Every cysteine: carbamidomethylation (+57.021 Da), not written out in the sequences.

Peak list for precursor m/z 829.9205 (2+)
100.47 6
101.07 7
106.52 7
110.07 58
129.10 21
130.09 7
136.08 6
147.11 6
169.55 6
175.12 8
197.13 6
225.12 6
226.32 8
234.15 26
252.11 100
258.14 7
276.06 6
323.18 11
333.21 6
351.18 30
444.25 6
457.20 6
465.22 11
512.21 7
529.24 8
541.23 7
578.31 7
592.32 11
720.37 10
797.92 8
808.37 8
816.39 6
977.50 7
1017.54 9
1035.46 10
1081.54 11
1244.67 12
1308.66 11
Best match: GGHVNLTM(+15.99)LGAMQVSK
Conf.: high, 99%
Modified residues: oxidation on M8 | Molecular formula: C69H119N21O22S2 | Explained intensity: 76% | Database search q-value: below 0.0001 | Taxon: Mus musculus | Residues the ladder does not order: G1-H3, T7-L9, G10-A11, M12-Q13
Fragment annotation: 101.07 imm. Q, 110.07 imm. H, 129.10 y1-H2O+, 130.09 y1-NH3+, 147.11 y1+, 234.15 y2+, 252.11 b3+, 323.18 a4+, 333.21 y3+, 351.18 b4+, 444.25 y4-NH3+, 465.22 b5+, 578.31 b6+, 592.32 y5+, 720.37 y7+, 797.92 precursor-CH4SO++, 808.37 b8-H2O+, 1017.54 y10-CH4SO+, 1081.54 y10+, 1244.67 y12-CH4SO+, 1308.66 y12+

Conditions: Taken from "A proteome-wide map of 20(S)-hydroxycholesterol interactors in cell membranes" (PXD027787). The sample originates from Mus musculus. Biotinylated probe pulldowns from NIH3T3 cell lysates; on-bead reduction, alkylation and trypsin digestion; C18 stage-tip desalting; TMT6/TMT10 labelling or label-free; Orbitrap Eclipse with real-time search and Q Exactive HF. Sample conditions: strain: NIH3T3; material: cell lysate; extract: biotinylated 20(S)-hydroxycholesterol probe pulldown. Peptides were generated by digestion with trypsin. The fragmentation method was HCD.